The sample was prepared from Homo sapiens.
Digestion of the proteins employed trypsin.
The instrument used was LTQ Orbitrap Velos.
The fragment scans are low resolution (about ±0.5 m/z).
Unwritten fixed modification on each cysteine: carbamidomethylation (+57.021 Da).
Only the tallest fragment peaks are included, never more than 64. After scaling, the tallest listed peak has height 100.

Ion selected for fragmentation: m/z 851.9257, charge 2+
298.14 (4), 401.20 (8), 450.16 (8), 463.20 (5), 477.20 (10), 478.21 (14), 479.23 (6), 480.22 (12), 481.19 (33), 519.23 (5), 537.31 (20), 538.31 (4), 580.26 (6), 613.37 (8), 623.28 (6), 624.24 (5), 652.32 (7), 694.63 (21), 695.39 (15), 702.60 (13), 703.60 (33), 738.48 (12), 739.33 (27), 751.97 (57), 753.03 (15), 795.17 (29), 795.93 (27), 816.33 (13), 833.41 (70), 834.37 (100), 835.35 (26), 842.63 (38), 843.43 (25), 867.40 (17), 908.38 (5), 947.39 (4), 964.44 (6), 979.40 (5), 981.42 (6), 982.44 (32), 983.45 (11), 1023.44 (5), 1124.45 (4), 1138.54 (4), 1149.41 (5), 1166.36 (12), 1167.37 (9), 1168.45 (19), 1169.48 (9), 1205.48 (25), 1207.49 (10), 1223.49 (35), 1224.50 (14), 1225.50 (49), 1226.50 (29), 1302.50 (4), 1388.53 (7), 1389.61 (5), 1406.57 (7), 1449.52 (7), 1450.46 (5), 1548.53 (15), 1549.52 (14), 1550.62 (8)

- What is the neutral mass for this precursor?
  1701.837 Da, i.e. (m/z − 1.00728) × 2.

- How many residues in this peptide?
  14 residues long.

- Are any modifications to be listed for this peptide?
  Yes, the peptide has a heavy SILAC label on K11 and a heavy SILAC label on K14.

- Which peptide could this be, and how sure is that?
  - ISNYGWDQSDK[Label:13C(6)15N(2)]FVK[Label:13C(6)15N(2)]: confident, 99%

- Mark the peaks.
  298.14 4 b(3)-NH3
401.20 8 y(3)
450.16 8 a(4)
463.20 5 ?
477.20 10 ?
478.21 14 b(4)
479.23 6 b(4) iso1
480.22 12 ?
481.19 33 ?
519.23 5 y(4)-H2O
537.31 20 y(4)
538.31 4 y(4) iso1
580.26 6 ?
613.37 8 y(10)++
623.28 6 ?
624.24 5 ?
652.32 7 y(5)
694.63 21 y(11)++
695.39 15 ?
702.60 13 ?
703.60 33 ?
738.48 12 ?
739.33 27 y(6)
751.97 57 y(12)++
753.03 15 ?
795.17 29 y(13)++
795.93 27 ?
816.33 13 ?
833.41 70 ?
834.37 100 ?
835.35 26 ?
842.63 38 parent-H2O++
843.43 25 ?
867.40 17 y(7)
908.38 5 ?
947.39 4 b(8)-NH3
964.44 6 ?
979.40 5 ?
981.42 6 ?
982.44 32 y(8)
983.45 11 y(8) iso1
1023.44 5 a(9)
1124.45 4 ?
1138.54 4 ?
1149.41 5 b(10)-NH3
1166.36 12 b(10)
1167.37 9 b(10) iso1
1168.45 19 y(9)
1169.48 9 y(9) iso1
1205.48 25 ?
1207.49 10 y(10)-H2O
1223.49 35 ?
1224.50 14 ?
1225.50 49 y(10)
1226.50 29 y(10) iso1
1302.50 4 b(11)
1388.53 7 y(11)
1389.61 5 y(11) iso1
1406.57 7 ?
1449.52 7 b(12)
1450.46 5 b(12) iso1
1548.53 15 b(13)
1549.52 14 b(13) iso1
1550.62 8 ?

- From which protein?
  Calcyclin-binding protein (CACYBP, Q9HB71), residues 75 to 88.

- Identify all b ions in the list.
  b4, b10, b11, b12 and b13.

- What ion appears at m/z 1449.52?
  The identity of the m/z 1449.52 peak is b(12): the first 12 residues (ISNYGWDQSDKF), charge 1+.

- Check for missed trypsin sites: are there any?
  No site was missed.